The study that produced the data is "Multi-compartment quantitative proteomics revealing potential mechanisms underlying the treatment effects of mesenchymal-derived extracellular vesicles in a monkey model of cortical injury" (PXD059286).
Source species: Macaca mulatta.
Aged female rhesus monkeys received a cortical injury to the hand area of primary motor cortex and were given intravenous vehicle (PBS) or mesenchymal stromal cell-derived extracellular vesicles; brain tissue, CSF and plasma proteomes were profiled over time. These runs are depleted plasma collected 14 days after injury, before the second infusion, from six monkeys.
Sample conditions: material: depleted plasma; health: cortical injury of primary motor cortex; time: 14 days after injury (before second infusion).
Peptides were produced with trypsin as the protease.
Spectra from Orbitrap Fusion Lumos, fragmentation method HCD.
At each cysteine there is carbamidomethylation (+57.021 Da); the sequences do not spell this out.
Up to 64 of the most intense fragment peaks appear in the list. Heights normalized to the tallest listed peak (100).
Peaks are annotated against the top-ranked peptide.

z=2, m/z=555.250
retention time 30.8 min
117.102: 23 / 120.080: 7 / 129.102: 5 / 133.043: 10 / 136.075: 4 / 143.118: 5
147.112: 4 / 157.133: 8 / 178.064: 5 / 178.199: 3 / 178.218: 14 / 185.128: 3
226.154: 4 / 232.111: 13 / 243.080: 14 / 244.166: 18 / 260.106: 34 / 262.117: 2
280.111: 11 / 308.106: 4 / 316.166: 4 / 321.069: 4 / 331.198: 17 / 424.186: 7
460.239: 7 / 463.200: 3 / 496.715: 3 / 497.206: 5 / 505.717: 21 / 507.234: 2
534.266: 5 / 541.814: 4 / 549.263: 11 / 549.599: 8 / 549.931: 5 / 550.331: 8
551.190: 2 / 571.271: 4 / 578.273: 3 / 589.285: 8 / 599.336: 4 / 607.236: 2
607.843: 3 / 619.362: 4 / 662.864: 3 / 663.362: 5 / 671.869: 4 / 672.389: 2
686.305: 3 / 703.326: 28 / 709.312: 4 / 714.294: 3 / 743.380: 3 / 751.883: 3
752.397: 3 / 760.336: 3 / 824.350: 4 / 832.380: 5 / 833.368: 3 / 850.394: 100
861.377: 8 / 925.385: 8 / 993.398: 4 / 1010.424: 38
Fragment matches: 147.112 y1, 244.166 y2, 331.198 y3, 460.239 y4, 589.285 y5, 703.326 y6, 850.394 y7, 1010.424 y8, 505.717 y8^2, 260.106 b2, 129.102 y1-18, 226.154 y2-18, 571.271 y5-18, 686.305 y6-17, 832.380 y7-18, 833.368 y7-17, 993.398 y8-17, 496.715 y8-18^2, 497.206 y8-17^2, 232.111 a2, 262.117 FN internal, 280.111 CF-28 internal, 308.106 CF internal, 551.190 CFNE internal, 120.080 imm. F, 133.043 imm. C(cam)
ID: VCFNEESPK (near certain, 99%)
Mods: only the fixed ones
Formula: C47H72N12O17S
From protein: Alpha-albumin (EGK_15801, G7MT38)
Observed mass: 1108.485 Da
Residues whose order the peaks leave open: none